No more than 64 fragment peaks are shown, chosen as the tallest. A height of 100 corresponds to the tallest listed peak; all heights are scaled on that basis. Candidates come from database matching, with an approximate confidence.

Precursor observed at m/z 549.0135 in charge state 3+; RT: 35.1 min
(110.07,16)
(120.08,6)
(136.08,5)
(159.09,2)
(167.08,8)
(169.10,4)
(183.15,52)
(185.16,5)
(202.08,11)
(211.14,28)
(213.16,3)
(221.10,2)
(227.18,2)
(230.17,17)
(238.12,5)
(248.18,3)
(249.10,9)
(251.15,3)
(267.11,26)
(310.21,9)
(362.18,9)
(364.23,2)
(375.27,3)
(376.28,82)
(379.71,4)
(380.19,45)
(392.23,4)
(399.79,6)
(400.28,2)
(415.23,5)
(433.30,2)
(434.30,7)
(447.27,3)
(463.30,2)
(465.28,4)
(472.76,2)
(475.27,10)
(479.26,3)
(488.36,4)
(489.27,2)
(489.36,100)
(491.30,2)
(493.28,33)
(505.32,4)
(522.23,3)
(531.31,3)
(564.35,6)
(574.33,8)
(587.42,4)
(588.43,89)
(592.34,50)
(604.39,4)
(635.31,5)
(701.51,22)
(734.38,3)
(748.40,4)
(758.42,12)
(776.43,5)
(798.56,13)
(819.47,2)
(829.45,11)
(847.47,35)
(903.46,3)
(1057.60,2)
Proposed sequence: EHLIVPSAPIVLK(tmt)
Estimated confidence: 99%
Competing matches: none
Chemical formula: C75[13C]4H134N17[15N]O19 | Precursor error: +0.6 ppm | Share of listed intensity explained: 87% | Cleavages seen: 10 of 12 | Protein match: Alanine--tRNA ligase (alaS, A0A1N7NGJ3) | Position in protein: 33-45 | Neutral mass: 1644.019 Da | Order not shown by the fragments: E1-H2, P6-S7
Matched peaks: imm(H) at 110.07 | internal AP at 169.10 | internal PI-CO at 183.15 | internal IV-CO at 185.16 | internal PI at 211.14 | internal IV at 213.16 | internal LI at 227.18 | cleaved tag at 230.17 | b(2)-H2O at 249.10 | internal HL at 251.15 | b(2) at 267.11 | internal IVP at 310.21 | b(3)-H2O at 362.18 | internal HLI at 364.23 | y(1) at 376.28 | b(7)-H2O^2 at 379.71 | b(3) at 380.19 | y(5)^2 at 399.79 | b(8)-H2O^2 at 415.23 | internal HLIV at 463.30 | a(4) at 465.28 | b(9)^2 at 472.76 | b(4)-H2O at 475.27 | y(2) at 489.36 | b(4) at 493.28 | a(5) at 564.35 | b(5)-H2O at 574.33 | y(3) at 588.43 | b(5) at 592.34 | y(4) at 701.51 | b(7)-H2O at 758.42 | b(7) at 776.43 | y(5) at 798.56 | a(8) at 819.47 | b(8)-H2O at 829.45 | b(8) at 847.47 | b(10) at 1057.60

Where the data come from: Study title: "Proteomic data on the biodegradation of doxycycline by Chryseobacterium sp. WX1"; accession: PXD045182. The analysed material came from Chryseobacterium sp. P567. Sample details: strain: WX1; material: cells; time: 24 h; medium: doxycycline degradation medium. The digest was prepared with trypsin. Setup: Orbitrap Exploris 480, HCD.